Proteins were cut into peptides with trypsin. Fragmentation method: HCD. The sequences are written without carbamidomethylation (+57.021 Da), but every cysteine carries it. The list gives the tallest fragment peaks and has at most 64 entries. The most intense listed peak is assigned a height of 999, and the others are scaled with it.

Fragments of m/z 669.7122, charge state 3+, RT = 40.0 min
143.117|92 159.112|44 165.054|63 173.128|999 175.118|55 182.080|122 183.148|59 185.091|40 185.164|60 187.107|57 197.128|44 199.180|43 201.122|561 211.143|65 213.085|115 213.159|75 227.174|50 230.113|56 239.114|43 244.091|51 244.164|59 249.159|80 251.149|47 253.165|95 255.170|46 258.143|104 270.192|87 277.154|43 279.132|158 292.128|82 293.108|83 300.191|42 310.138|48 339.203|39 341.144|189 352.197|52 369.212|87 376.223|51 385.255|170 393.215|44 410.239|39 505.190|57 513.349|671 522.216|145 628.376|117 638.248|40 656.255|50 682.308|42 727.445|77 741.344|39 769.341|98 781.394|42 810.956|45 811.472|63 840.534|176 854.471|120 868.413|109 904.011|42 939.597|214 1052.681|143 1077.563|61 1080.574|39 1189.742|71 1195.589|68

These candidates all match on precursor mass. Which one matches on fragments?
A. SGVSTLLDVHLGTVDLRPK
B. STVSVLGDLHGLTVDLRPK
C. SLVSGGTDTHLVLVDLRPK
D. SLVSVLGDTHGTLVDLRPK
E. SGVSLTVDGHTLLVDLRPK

Option C: SLVSGGTDTHLVLVDLRPK. Matched b and y ions: 4 for A, 4 for B, 13 for C, 10 for D and 5 for E.

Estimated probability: 0.99
Interpreted peaks:
173.128  a(2)
513.349  y(4)
201.122  b(2)
939.597  y(8)
840.534  y(7)
1052.681  y(9)
854.471  y(16)(2+)
628.376  y(5)
369.212  b(4)-H2O
270.192  internal-LR
727.445  y(6)
213.159  internal-LV
1189.742  y(10)
185.164  internal-LV-CO
244.164  y(2)
187.107  internal-VS
352.197  internal-THL
251.149  internal-HL
810.956  y(15)(2+)
159.112  internal-VS-CO
239.114  internal-TH
904.011  y(17)(2+)
300.191  b(3)